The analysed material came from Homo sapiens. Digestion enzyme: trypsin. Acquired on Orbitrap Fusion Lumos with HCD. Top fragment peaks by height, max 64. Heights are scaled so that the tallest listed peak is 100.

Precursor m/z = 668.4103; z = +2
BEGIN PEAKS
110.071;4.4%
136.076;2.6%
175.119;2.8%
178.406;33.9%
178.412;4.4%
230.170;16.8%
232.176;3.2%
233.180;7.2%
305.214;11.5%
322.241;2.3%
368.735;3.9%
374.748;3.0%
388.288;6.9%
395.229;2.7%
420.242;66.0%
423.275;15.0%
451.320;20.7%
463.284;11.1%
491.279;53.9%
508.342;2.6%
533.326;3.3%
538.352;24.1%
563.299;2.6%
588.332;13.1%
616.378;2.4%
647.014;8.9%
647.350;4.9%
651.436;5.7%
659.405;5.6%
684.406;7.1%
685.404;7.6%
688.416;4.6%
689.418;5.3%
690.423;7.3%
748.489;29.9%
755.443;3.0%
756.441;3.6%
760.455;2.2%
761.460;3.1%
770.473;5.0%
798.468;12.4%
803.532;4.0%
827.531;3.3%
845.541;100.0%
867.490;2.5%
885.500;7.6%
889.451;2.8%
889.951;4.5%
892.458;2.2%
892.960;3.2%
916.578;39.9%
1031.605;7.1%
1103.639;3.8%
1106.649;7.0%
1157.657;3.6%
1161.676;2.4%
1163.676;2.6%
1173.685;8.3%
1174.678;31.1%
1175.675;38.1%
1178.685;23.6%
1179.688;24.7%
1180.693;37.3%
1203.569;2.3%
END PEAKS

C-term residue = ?
Lysine (K).

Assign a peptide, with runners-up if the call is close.
1. (tmtpro)-DAPPLSK(tmtpro), 99%

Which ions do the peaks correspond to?
845.541 is y5; 420.242 is b1; 491.279 is b2; 916.578 is y6; 748.489 is y4; 538.352 is y2; 451.320 is y1; 423.275 is y5^2+; 588.332 is b3; 798.468 is b5; 305.214 is cleaved tag; 463.284 is a2; 885.500 is b6; 651.436 is y3; 659.405 is p-H2O^2+; 770.473 is a5; 827.531 is y5-H2O; 374.748 is y4^2+; 395.229 is int. PPLS; 867.490 is b6-H2O

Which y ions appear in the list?
y1, y2, y3, y4, y5 and y6.

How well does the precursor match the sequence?
The theoretical m/z is 668.4100, which gives an error of +0.4 ppm.